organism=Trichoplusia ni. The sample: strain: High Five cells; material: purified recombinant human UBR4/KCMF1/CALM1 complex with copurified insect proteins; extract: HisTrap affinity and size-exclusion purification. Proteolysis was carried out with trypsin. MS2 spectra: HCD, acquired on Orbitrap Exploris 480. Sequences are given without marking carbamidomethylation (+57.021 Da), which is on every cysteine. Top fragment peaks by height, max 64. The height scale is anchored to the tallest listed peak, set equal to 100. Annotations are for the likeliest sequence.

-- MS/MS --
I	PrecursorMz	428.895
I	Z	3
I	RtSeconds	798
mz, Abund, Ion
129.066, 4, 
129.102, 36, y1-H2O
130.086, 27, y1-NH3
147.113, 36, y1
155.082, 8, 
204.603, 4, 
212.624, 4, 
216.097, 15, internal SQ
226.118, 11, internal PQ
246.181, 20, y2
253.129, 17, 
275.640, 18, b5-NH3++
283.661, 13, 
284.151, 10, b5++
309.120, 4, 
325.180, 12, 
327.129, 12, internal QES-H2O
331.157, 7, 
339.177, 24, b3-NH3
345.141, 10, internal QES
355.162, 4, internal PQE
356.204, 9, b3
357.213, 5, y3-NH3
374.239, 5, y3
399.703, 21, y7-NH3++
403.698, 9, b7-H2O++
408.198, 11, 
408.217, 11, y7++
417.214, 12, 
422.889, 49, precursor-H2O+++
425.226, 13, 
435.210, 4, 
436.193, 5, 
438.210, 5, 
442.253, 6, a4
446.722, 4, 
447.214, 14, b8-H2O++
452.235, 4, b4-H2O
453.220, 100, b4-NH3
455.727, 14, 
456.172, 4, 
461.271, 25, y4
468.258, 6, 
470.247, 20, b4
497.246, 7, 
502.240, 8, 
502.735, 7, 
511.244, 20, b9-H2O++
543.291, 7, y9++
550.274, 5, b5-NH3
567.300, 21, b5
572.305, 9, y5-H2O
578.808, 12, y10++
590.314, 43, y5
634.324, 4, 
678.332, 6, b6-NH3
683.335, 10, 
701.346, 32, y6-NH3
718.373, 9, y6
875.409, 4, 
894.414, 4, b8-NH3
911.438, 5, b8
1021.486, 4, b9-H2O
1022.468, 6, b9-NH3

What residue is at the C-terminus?
Lysine, symbol K.

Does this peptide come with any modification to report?
No modification to report.

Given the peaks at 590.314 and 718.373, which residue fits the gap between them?
The gap amounts to 128.059; the matching residue is glutamine (Q) at residue mass 128.059.

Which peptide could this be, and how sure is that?
- QARNPQESQVK: confident, 99%

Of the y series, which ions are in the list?
y1, y2, y3, y4, y5, y6, y7, y9 and y10.